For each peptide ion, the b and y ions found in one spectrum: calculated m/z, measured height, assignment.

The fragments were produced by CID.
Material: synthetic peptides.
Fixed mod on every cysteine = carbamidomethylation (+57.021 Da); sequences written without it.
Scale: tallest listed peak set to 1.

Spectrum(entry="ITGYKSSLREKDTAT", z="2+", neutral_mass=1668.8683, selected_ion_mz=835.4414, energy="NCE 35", mz_array=[272.1605,292.1503,369.1951,407.1772,435.2238,503.7876,535.2722,554.2856,563.3188,568.3090,618.3331,632.3564,650.3508,664.3148,689.8699,699.8648,728.3755,737.3828,740.3937,775.9123,778.8994,820.4159,850.4669,933.5000,1006.5680,1020.5320,1107.5641,1135.6106,1235.6591,1263.7056,1378.7325,1398.7223,1455.7438,1479.7802,1550.8173,1556.7915], intensity_array=[0.008,0.015,0.001,0.092,0.031,0.002,0.028,0.007,0.028,0.008,0.043,0.223,0.046,0.023,0.462,0.035,0.146,0.016,0.165,1.000,0.154,0.071,0.030,0.039,0.065,0.102,0.352,0.046,0.095,0.042,0.031,0.009,0.018,0.001,0.001,0.001], label=["b3","y3","b7++","y4","b4","b9++","y5","y10++","b5","b10++","y11++","b11++","b6","y6","b12++","y12++","y13++","b7","b13++","b14++","y14++","y7","b8","y8","b9","y9","y10","b10","y11","b11","b12","y12","y13","b13","b14","y14"])

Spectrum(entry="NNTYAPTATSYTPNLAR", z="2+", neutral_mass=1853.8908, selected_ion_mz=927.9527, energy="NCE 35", mz_array=[330.1408,359.2401,461.2431,473.2831,493.2041,547.2855,564.2413,570.3358,646.3357,661.2940,671.3835,681.8542,762.3417,763.3859,813.9097,833.3788,834.4468,870.9312,921.4789,934.4265,1021.4585,1022.5266,1093.5636,1184.5219,1194.6113,1285.5696,1291.6641,1362.7012,1382.6223,1496.6652,1525.7645,1609.7493,1626.8123,1680.7864], intensity_array=[0.021,0.006,0.002,0.007,0.027,0.088,0.141,0.297,0.063,0.004,0.215,0.026,0.012,0.033,0.055,0.041,0.095,0.017,0.074,0.001,0.018,0.228,0.064,0.056,0.021,0.090,1.000,0.310,0.003,0.007,0.085,0.021,0.015,0.022], label=["b3","y3","y8++","y4","b4","y10++","b5","y5","y12++","b6","y6","y13++","b7","y14++","y15++","b8","y7","y16++","y8","b9","b10","y9","y10","b11","y11","b12","y12","y13","b13","b14","y14","b15","y15","b16"])

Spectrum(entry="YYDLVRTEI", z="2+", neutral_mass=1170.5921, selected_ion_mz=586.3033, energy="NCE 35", mz_array=[261.1445,309.1845,327.1339,362.1922,405.7109,423.2400,442.1609,456.2347,504.7717,518.2933,520.7560,555.2449,617.3617,654.3134,730.4457,810.4145,845.4727,911.4622,1008.5360,1040.5048], intensity_array=[0.027,0.002,0.312,0.048,0.010,0.005,0.338,0.026,0.018,0.536,0.842,0.237,0.446,0.221,0.220,0.193,1.000,0.081,0.043,0.223], label=["y2","y5++","b2","y3","b6++","y7++","b3","b7++","y8++","y4","b8++","b4","y5","b5","y6","b6","y7","b7","y8","b8"])

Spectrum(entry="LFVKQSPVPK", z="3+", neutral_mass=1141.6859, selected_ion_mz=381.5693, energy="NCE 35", mz_array=[147.1128,172.1206,220.6470,244.1656,261.1598,264.1630,308.6945,328.1923,343.2340,352.2105,360.2282,392.2398,400.7369,440.2867,441.7740,450.2711,488.3231,498.7975,515.3082,527.3188,616.3817,655.3774,703.4138,783.4723,800.4665,882.5407,899.5349], intensity_array=[0.004,0.001,0.050,0.072,0.259,0.015,0.006,0.010,0.052,0.075,0.025,0.047,0.019,0.109,1.000,0.016,0.011,0.006,0.568,0.032,0.007,0.046,0.018,0.004,0.001,0.001,0.003], label=["y1","y3++","y4++","y2","b2","y5++","b5++","y6++","y3","b6++","b3","y7++","b7++","y4","y8++","b8++","b4","b9++","y9++","y5","b5","y6","b6","y7","b7","y8","b8"])

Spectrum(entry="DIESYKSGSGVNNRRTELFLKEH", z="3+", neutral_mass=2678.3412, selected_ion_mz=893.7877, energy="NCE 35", mz_array=[263.6528,285.1194,358.1609,368.6792,412.1953,413.2143,445.1929,458.2504,484.2220,512.7327,526.2984,562.2669,586.8248,608.2562,619.2884,664.8753,673.3668,676.3099,721.8968,736.3512,754.3604,778.9182,786.4509,823.3832,828.4525,856.9632,880.4047,882.9348,900.4792,915.4935,928.9899,947.4561,967.4367,972.5059,1003.9982,1016.5411,1024.4581,1036.5535,1077.5323,1123.5266,1134.0743,1161.6011,1172.6422,1198.1218,1226.1224,1237.5696,1262.6432,1282.6644,1351.6124,1442.7863,1507.7135,1556.8292,1663.8147], intensity_array=[0.001,0.018,0.016,0.002,0.002,0.018,0.014,0.001,0.004,0.001,0.014,0.020,0.007,0.657,0.002,0.012,0.012,0.004,0.014,0.005,0.018,0.022,0.043,0.033,0.015,0.039,0.016,0.040,0.009,0.003,0.132,0.118,0.004,0.382,0.028,0.015,0.004,0.319,0.069,0.010,0.125,0.227,0.012,0.782,0.176,0.007,1.000,0.001,0.004,0.001,0.007,0.001,0.001], label=["y4++","y2","b3","b6++","b7++","y3","b4","y7++","b9++","b10++","y4","b11++","y9++","b5","b12++","y10++","y5","b13++","y11++","b6","b14++","y12++","y6","b7","y13++","y14++","b8","b16++","y15++","y7","y16++","b17++","b9","y17++","b18++","y8","b10","y18++","b19++","b11","b20++","y20++","y9","b21++","y21++","b12","b22++","y22++","b13","y11","b14","y12","b15"])

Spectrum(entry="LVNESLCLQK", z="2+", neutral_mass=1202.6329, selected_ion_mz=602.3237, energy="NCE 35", mz_array=[213.1598,275.1714,327.2027,331.1887,388.2554,439.2260,456.2453,496.2475,543.2773,545.7817,548.2861,656.3614,661.3702,748.4022,816.3920,877.4448,929.4761,991.4877,1057.5347,1090.5562], intensity_array=[0.172,0.050,0.069,0.070,0.095,0.058,0.204,0.613,0.127,0.201,0.610,0.142,0.339,0.419,0.053,0.173,0.081,1.000,0.201,0.030], label=["b2","y2","b3","y5++","y3","y7++","b4","y8++","b5","y9++","y4","b6","y5","y6","b7","y7","b8","y8","b9","y9"])

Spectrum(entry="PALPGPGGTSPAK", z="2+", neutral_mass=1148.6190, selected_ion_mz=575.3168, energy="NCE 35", mz_array=[169.0972,218.1499,282.1812,309.1663,315.2027,357.6927,379.2340,386.2034,402.2347,434.7298,436.2554,491.2718,503.2824,526.7904,533.3082,560.3038,590.3297,617.3253,647.3511,714.3781,748.3988,771.3995,835.4308,868.4523,981.5364,1003.5208,1052.5735], intensity_array=[0.072,0.001,0.223,0.001,0.009,0.003,0.010,0.003,0.005,0.118,0.017,0.254,0.005,0.004,0.001,0.005,0.002,0.002,0.001,0.035,0.001,0.031,0.009,1.000,0.045,0.008,0.011], label=["b2","y2","b3","y7++","y3","y8++","b4","y9++","y4","y10++","b5","y11++","y5","y12++","b6","y6","b7","y7","b8","y8","b9","y9","b10","y10","y11","b12","y12"])